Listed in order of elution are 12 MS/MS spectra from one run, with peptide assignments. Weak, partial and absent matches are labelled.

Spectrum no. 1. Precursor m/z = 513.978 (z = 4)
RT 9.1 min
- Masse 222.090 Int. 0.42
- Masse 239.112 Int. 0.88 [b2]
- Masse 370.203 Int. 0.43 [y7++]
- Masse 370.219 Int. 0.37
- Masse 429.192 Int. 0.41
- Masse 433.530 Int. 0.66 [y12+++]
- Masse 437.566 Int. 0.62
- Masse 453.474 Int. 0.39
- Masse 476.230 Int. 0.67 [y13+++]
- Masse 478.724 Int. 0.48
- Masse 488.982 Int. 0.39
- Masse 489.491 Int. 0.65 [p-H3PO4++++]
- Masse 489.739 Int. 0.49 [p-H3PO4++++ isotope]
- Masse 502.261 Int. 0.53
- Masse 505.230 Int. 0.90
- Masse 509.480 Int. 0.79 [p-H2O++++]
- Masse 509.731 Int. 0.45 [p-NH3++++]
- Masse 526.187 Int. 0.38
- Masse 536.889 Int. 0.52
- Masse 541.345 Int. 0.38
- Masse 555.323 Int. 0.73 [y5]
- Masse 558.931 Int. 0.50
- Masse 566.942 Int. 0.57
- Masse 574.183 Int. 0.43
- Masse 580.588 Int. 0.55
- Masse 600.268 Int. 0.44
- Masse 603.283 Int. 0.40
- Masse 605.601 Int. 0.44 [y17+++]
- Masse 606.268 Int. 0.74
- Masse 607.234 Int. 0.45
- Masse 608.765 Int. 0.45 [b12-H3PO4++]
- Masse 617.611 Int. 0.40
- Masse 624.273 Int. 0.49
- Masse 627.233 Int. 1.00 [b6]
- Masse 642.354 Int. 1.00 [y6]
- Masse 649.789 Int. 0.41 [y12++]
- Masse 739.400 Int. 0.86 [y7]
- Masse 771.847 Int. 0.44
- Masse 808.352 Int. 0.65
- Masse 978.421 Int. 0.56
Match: THGESDKGPHTS[Phospho]PSHTLGK
Estimated confidence: 0.75
Next best: THGESDKGPHT[Phospho]SPSHTLGK (confidence 0.15)
Positional isomers that this scan does not fully resolve.
Source protein: SH2 domain-containing protein 3C (SH2D3C, Q8N5H7)

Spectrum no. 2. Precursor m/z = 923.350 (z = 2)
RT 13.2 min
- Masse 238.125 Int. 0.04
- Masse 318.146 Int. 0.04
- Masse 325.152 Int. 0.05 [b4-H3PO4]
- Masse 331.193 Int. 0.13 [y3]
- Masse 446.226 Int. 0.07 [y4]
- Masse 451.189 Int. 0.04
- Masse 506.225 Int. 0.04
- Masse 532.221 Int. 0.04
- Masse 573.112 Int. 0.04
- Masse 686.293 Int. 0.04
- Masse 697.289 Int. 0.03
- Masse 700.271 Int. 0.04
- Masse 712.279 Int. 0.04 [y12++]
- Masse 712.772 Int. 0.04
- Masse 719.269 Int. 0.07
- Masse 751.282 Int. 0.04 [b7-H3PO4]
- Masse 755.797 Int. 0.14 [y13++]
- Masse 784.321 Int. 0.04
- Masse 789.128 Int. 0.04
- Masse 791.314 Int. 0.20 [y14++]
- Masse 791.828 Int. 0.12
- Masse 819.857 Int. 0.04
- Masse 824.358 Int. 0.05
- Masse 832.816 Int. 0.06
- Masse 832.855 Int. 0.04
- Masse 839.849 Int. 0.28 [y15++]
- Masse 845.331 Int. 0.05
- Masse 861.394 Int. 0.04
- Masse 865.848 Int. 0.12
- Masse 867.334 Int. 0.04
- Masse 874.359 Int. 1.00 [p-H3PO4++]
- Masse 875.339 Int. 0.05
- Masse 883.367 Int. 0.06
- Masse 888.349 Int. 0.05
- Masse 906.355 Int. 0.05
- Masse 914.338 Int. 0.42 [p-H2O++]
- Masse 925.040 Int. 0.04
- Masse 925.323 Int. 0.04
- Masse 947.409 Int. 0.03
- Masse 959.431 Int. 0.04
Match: S[Phospho]PASC[Carbamidomethyl]HEHPMADDPSK
Estimated confidence: 0.99
Formula: C71H109N22O30PS2; Bonds covered: 6 of 15; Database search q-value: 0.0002; Source protein: Oxysterol-binding protein-related protein 10 (OSBPL10, Q9BXB5); Order not shown by the fragments: C5-D12, P14-K16

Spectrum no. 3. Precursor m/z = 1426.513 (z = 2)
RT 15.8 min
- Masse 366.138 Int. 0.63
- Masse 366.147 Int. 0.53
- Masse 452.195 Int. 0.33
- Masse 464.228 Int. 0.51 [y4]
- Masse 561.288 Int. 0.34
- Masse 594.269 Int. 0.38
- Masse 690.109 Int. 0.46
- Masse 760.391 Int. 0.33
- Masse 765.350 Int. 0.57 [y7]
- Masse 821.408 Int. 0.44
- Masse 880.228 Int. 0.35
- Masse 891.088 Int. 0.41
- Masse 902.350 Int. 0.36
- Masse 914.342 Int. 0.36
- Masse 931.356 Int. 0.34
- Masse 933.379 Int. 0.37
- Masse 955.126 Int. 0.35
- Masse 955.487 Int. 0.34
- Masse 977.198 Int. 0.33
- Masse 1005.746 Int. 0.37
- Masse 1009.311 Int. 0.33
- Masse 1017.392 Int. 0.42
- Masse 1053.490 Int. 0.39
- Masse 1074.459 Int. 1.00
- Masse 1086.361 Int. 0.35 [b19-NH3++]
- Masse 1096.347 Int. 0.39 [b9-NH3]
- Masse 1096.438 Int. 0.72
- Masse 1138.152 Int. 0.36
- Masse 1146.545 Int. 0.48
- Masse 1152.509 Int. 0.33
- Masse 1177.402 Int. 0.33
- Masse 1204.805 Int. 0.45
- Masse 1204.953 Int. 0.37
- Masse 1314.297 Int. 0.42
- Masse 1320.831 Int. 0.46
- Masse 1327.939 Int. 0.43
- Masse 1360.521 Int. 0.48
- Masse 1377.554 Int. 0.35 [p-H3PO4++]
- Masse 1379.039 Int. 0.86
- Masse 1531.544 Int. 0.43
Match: NY[Phospho]AESDHSEDEDNDNNSATAEESTK
Estimated confidence: 0.25
Next best: NYAESDHS[Phospho]EDEDNDNNSATAEESTK (confidence 0.15); NYAESDHSEDEDNDNNS[Phospho]ATAEESTK (confidence 0.10); NYAES[Phospho]DHSEDEDNDNNSATAEESTK (confidence 0.10); other (confidence 0.40)
Positional isomers that this scan does not fully resolve.

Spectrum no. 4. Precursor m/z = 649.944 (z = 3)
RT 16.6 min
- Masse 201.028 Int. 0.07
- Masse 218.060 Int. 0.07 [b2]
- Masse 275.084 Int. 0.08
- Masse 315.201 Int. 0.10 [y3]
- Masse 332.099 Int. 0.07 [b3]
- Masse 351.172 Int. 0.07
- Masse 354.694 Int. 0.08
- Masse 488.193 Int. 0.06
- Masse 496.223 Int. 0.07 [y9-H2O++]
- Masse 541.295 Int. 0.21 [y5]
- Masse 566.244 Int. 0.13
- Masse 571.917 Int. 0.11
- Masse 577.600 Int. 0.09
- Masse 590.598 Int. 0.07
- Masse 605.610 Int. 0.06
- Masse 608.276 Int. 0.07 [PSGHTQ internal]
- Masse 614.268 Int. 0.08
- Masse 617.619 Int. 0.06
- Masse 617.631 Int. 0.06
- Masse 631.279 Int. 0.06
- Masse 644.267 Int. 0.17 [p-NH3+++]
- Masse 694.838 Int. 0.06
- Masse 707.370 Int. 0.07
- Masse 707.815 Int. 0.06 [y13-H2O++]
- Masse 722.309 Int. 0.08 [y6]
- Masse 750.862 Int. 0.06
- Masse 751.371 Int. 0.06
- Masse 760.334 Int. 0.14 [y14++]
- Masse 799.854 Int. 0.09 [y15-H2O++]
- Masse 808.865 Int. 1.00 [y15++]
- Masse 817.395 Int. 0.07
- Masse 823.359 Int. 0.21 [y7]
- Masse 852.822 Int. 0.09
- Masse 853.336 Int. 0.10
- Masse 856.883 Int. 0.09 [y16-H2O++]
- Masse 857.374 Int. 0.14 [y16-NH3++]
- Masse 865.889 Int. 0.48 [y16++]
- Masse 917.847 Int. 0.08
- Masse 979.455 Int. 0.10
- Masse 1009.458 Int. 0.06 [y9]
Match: GC[Carbamidomethyl]NPSGHTQSVTT[Phospho]PEPAK
Estimated confidence: 0.85
Next best: other (confidence 0.15)
Formula: C76H123N24O32PS; Bonds covered: 8 of 17; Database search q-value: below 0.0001; Source protein: Breast carcinoma-amplified sequence 1 (BCAS1, O75363); Order not shown by the fragments: G1-C2, S5-Q9, S10-V11, P14-E15, P16-K18

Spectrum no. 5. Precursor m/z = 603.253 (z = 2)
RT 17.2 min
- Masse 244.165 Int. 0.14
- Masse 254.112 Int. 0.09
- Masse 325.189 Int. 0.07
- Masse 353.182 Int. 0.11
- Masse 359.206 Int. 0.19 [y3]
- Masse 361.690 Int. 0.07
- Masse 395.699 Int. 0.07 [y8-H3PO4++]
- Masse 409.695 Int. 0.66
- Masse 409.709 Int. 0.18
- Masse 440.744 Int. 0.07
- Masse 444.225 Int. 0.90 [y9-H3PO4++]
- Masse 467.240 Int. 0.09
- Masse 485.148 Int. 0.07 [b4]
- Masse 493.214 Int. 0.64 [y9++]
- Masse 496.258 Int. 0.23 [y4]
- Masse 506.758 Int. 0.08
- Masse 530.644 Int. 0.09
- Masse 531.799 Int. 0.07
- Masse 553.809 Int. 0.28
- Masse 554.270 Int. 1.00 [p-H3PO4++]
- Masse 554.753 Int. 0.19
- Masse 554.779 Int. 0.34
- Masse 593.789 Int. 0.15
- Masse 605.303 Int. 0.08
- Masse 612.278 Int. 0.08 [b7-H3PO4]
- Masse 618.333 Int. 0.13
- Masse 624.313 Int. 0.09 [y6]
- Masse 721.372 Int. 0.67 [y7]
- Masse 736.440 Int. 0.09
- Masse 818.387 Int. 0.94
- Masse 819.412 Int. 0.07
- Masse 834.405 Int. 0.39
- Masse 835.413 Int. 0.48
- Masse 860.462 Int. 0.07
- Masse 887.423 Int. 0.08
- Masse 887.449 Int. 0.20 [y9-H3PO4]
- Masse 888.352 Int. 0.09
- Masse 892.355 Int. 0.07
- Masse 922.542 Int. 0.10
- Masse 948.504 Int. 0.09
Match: GYPS[Phospho]PGAHSPR
Estimated confidence: 0.98
Formula: C49H73N16O18P; Bonds covered: 5 of 10; Source protein: Tensin-2 (TNS2, Q63HR2); Order not shown by the fragments: G1-Y2, P3-S4, G6-A7, S9-R11

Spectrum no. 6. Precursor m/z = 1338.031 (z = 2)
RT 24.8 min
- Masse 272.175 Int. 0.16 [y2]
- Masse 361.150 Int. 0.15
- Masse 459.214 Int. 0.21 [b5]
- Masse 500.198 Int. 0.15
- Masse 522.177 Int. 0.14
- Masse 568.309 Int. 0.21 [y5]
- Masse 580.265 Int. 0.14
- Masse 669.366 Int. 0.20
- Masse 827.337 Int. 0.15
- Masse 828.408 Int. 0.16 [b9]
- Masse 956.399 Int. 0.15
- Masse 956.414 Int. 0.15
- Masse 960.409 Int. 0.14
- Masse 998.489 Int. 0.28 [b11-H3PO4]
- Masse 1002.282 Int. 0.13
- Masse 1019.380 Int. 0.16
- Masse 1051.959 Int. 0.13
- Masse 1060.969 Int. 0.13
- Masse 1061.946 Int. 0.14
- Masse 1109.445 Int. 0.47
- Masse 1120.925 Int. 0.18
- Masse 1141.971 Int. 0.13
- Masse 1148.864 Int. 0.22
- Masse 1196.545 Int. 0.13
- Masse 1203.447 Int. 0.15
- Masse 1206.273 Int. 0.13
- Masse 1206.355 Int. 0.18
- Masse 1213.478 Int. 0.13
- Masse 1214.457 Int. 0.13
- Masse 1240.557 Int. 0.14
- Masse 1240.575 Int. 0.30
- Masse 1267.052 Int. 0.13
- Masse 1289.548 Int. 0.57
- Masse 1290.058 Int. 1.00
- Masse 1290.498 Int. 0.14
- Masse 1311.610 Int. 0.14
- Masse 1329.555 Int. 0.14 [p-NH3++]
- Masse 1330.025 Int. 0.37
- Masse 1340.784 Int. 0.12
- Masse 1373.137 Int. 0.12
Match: SASNVPSGKST[Phospho]DEEEEAQT[Phospho]PQAPR
Estimated confidence: 0.15
Next best: SASNVPSGKS[Phospho]T[Phospho]DEEEEAQTPQAPR (confidence 0.15); SASNVPSGKS[Phospho]TDEEEEAQT[Phospho]PQAPR (confidence 0.10); other (confidence 0.60)
Positional isomers that this scan does not fully resolve.

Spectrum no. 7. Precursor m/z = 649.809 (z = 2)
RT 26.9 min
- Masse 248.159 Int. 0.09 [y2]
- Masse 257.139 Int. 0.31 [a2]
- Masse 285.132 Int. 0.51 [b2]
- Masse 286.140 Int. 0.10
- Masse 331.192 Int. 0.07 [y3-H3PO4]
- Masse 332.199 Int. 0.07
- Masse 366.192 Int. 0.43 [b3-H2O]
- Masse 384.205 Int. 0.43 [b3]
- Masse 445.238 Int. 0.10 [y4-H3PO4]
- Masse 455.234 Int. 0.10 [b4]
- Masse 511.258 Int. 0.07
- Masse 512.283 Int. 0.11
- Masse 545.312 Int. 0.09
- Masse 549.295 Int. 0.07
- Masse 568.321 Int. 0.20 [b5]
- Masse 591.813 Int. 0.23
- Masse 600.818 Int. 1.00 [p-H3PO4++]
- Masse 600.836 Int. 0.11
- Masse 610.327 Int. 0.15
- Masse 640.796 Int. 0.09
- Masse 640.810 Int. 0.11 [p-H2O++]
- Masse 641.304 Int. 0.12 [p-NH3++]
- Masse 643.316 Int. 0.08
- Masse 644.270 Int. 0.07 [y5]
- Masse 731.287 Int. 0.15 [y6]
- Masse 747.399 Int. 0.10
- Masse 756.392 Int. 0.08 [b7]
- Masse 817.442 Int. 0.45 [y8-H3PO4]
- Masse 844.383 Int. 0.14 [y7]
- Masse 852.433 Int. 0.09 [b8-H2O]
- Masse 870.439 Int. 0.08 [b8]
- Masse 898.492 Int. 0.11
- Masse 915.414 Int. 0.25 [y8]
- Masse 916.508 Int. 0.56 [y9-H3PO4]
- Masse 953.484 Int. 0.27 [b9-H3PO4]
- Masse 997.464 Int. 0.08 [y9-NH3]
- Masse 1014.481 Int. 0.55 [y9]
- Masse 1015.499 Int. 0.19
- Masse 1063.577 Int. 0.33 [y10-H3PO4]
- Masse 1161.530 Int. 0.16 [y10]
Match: HFVALSTNT[Phospho]TK
Estimated confidence: 0.90
Next best: HFVALSTNTT[Phospho]K (confidence 0.10)
Positional isomers that this scan does not fully resolve.
Formula: C54H88N15O20P; Bonds covered: 9 of 10; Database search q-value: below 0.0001; Source protein: Glucose-6-phosphate isomerase (GPI, P06744); Order not shown by the fragments: T10-K11

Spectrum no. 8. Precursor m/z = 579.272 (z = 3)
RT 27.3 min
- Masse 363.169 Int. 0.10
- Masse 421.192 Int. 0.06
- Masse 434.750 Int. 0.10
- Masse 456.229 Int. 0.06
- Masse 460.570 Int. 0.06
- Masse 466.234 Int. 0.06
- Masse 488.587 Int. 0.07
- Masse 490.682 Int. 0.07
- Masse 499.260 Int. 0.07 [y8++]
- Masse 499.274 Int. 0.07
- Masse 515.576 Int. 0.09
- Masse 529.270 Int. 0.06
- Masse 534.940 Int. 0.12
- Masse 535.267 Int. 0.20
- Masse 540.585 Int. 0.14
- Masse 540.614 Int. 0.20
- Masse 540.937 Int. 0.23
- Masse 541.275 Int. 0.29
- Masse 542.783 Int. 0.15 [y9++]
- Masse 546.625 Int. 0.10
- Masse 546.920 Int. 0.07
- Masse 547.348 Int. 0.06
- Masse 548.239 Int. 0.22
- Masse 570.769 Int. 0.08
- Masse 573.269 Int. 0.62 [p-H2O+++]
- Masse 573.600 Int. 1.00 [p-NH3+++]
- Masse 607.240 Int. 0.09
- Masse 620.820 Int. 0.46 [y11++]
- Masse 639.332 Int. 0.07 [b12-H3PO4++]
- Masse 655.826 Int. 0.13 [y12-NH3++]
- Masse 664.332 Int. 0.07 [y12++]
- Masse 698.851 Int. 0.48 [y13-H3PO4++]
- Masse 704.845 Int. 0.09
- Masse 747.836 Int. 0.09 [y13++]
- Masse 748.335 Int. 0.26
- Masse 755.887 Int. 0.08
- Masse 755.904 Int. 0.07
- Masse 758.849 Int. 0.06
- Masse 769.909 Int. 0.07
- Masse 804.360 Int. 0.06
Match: QLS[Phospho]SGVSEIRHTADR
Estimated confidence: 0.65
Next best: QLSS[Phospho]GVSEIRHTADR (confidence 0.20)
Positional isomers that this scan does not fully resolve.
Source protein: Heat shock protein beta-1 (HSPB1, P04792)

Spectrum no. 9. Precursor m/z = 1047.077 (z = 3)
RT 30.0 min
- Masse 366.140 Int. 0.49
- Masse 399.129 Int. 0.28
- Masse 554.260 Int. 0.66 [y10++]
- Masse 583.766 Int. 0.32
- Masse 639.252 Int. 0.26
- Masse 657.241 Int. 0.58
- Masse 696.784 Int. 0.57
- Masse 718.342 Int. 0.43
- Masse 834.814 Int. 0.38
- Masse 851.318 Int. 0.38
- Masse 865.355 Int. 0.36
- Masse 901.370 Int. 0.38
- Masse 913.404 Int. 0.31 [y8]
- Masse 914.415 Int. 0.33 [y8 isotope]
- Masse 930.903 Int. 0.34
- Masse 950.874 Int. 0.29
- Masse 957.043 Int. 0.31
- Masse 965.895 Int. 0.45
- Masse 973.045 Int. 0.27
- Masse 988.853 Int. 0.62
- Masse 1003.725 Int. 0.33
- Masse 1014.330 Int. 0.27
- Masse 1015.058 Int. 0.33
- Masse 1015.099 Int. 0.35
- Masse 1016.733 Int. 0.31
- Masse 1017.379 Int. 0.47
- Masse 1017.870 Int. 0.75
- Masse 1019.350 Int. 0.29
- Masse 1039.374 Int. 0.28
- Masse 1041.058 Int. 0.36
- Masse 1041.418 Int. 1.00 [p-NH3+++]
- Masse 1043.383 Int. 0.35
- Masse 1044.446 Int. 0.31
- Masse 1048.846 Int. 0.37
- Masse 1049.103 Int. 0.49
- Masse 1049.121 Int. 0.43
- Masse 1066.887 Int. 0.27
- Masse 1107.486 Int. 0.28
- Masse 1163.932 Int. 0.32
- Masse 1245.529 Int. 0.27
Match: S[Phospho]TSVDHSSTDLESTDGM[Oxidation]EGPPPPDAC[Carbamidomethyl]PEK
Estimated confidence: 0.25
Next best: STSVDHS[Phospho]STDLESTDGM[Oxidation]EGPPPPDAC[Carbamidomethyl]PEK (confidence 0.10); STSVDHSS[Phospho]TDLESTDGM[Oxidation]EGPPPPDAC[Carbamidomethyl]PEK (confidence 0.10); STS[Phospho]VDHSSTDLESTDGM[Oxidation]EGPPPPDAC[Carbamidomethyl]PEK (confidence 0.05); other (confidence 0.50)
Positional isomers that this scan does not fully resolve.

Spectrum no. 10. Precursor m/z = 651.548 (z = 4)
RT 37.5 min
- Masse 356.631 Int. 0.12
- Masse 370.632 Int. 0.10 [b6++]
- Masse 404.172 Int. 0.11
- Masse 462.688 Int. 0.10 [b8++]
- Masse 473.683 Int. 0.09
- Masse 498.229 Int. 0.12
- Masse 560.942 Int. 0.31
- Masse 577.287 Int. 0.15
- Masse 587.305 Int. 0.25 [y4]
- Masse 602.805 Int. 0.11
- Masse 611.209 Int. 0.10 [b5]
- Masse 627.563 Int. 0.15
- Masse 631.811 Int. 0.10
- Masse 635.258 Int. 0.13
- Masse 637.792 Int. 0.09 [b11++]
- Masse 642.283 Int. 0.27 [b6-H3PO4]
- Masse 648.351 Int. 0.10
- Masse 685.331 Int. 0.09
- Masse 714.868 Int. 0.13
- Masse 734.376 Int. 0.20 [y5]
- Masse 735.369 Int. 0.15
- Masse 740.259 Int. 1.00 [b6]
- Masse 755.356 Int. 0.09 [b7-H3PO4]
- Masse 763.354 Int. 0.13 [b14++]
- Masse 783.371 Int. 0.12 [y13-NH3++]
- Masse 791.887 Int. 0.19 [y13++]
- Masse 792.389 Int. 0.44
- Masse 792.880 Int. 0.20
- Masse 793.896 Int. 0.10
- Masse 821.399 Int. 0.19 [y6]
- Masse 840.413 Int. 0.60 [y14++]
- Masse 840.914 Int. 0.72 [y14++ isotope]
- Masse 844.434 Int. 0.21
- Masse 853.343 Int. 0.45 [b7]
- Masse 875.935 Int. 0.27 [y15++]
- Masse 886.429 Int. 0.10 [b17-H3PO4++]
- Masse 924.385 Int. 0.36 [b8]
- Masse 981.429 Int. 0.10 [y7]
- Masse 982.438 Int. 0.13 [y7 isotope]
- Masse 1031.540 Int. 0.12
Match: ARS[Phospho]SEELAPPRPPGPC[Carbamidomethyl]SFQHFR
Estimated confidence: 0.50
Next best: ARSS[Phospho]EELAPPRPPGPC[Carbamidomethyl]SFQHFR (confidence 0.45)
Positional isomers that this scan does not fully resolve.
Source protein: SH2B adapter protein 3 (SH2B3, Q9UQQ2)

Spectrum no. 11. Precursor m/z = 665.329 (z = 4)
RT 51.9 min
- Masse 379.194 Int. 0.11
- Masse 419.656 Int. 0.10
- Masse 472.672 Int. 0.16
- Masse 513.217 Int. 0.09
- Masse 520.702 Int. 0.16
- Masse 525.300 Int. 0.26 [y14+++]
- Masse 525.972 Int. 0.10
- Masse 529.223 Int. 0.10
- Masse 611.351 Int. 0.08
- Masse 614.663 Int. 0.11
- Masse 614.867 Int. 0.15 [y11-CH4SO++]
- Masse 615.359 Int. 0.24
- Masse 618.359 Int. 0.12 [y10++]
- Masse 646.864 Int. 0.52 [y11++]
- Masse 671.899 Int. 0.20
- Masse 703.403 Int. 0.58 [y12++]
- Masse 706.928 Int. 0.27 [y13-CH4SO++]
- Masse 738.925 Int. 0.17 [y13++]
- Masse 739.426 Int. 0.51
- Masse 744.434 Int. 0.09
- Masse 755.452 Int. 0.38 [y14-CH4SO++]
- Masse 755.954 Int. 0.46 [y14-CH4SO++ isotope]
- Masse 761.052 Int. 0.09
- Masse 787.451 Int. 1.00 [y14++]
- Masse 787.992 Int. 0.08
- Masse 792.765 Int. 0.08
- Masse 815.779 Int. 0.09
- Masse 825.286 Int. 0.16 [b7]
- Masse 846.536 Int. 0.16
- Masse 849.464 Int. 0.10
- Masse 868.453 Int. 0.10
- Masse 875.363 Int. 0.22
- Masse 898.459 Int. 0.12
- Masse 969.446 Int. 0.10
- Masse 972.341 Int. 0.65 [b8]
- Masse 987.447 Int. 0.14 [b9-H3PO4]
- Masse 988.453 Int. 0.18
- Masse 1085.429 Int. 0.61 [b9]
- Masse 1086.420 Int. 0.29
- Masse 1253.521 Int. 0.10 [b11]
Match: DSS[Phospho]PSRDFLPALGSM[Oxidation]RPPIIIHR
Estimated confidence: 0.50
Next best: DS[Phospho]SPSRDFLPALGSM[Oxidation]RPPIIIHR (confidence 0.20); DSSPS[Phospho]RDFLPALGSM[Oxidation]RPPIIIHR (confidence 0.15)
Positional isomers that this scan does not fully resolve.
Source protein: Microtubule-associated serine/threonine-protein kinase 2 (MAST2, Q6P0Q8)

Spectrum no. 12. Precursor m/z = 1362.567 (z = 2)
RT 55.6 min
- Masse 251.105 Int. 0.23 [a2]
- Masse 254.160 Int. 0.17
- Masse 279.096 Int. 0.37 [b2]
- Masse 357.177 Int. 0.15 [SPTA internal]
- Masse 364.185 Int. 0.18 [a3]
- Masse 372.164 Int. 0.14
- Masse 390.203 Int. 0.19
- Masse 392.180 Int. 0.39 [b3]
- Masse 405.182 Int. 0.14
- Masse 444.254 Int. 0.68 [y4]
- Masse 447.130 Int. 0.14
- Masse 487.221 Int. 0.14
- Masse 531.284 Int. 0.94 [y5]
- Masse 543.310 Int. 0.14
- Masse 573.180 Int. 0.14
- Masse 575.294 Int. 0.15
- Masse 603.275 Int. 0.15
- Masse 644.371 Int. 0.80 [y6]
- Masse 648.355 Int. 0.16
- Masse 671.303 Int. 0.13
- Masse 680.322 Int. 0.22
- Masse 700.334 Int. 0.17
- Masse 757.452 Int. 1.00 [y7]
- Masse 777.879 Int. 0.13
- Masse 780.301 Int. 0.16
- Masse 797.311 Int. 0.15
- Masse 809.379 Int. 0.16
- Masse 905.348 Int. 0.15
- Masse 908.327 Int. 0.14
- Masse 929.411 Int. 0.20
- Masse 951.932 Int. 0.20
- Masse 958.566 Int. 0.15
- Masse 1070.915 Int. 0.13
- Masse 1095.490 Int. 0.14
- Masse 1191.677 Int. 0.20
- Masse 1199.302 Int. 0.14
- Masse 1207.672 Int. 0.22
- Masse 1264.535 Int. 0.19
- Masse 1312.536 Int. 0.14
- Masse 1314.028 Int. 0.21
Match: DYILDSEGDSDDS[Phospho]C[Carbamidomethyl]DTVILSPTAR
Estimated confidence: 0.40
Next best: DYILDSEGDSDDSC[Carbamidomethyl]DT[Phospho]VILSPTAR (confidence 0.25); DYILDSEGDS[Phospho]DDSC[Carbamidomethyl]DTVILSPTAR (confidence 0.15); DYILDS[Phospho]EGDSDDSC[Carbamidomethyl]DTVILSPTAR (confidence 0.10)
Positional isomers that this scan does not fully resolve.
Source protein: SPRY domain-containing protein 3 (SPRYD3, Q8NCJ5)

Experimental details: The sample was obtained from Homo sapiens. The digesting enzyme was trypsin. Acquisition instrument: autoflex.